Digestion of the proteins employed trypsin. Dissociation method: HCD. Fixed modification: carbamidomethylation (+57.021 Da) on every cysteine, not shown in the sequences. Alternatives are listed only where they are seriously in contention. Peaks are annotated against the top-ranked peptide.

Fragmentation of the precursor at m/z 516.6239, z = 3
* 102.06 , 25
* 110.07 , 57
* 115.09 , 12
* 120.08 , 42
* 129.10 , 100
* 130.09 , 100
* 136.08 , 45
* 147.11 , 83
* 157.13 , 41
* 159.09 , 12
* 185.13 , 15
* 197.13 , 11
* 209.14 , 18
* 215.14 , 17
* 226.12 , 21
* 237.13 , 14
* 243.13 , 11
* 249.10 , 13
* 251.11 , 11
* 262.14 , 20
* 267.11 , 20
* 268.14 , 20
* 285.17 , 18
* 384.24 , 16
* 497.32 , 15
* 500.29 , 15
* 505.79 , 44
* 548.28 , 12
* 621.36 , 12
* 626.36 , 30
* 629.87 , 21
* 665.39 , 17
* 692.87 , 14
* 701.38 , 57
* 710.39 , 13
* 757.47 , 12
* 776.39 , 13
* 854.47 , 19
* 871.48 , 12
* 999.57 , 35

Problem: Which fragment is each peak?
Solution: y(1) (147.11) | y(2) (262.14) | b(2) (285.17) | b(3) (384.24) | b(4) (497.32) | b(5) (626.36) | b(7) (854.47) | b(8)++ (505.79) | b(11)++ (701.38) | y(1)-H2O (129.10) | y(1)-NH3 (130.09) | b(2)-NH3 (268.14) | b(11)-NH3++ (692.87) | int IE-CO (215.14) | int IE (243.13) | int LDRY (548.28) | imm E (102.06) | imm Y (136.08)

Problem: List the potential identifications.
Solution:
1. QRVIELDRYLDK | 0.99

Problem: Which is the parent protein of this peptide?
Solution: Ectonucleotide pyrophosphatase/phosphodiesterase family member 5 (Enpp5, Q9EQG7), residues 247 to 258.